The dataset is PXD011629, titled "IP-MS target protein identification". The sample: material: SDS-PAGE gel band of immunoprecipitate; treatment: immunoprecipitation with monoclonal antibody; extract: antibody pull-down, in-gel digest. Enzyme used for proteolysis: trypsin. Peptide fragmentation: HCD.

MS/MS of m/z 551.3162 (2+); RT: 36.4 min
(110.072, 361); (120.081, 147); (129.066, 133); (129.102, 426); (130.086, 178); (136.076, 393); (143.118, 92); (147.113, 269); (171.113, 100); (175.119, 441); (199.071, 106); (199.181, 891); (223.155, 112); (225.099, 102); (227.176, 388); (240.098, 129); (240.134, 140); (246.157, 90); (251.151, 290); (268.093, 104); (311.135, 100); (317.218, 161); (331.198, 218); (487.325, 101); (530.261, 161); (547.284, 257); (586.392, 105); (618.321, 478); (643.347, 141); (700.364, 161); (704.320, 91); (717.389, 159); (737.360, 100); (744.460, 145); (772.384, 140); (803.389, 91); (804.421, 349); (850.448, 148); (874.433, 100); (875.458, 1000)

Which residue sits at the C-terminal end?
Arginine, R.

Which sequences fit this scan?
LIASVAGSVER (prob. 99%)

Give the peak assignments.
129.07 int AG, 143.12 int VA-28, 171.11 int VA, 175.12 y1, 199.18 a2, 227.18 b2, 530.26 y5-17, 547.28 y5, 618.32 y6, 700.36 y7-17, 717.39 y7, 804.42 y8, 875.46 y9

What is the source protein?
Exosome complex component RRP4 (EXOSC2, Q13868, Homo sapiens), residues 52 to 62.

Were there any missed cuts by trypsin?
Zero missed sites.

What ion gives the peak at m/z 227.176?
m/z 227.176 is assigned as b2, that is, the first 2 residues (LI), charge 1+.

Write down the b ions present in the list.
b2.